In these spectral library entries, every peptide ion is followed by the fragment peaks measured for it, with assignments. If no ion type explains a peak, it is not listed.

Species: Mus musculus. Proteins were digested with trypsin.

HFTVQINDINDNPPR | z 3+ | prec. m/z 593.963
175.118[34] y(1) | 285.136[57] b(2) | 369.224[61] y(3) | 483.263[61] y(4) | 485.250[40] b(4) |
613.304[100] b(5) | 712.332[91] y(6) | 940.438[30] y(8) | 955.447[27] b(8)
Probability: 99%

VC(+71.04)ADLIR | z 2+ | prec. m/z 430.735
72.081[100] immonium V | 86.097[11] immonium L/I | 175.118[17] y(1) | 199.181[1] int LI-CO | 227.174[1] int LI |
246.126[24] a(2) | 271.175[3] y(2)-NH3 | 274.121[7] b(2) | 288.202[2] y(2) | 300.153[2] int ADL |
361.115[3] int C(+71.04)AD | 381.201[3] y(6) 2+ | 401.286[18] y(3) | 516.310[11] y(4) | 587.349[40] y(5) |
761.392[20] y(6)
Probability: 99%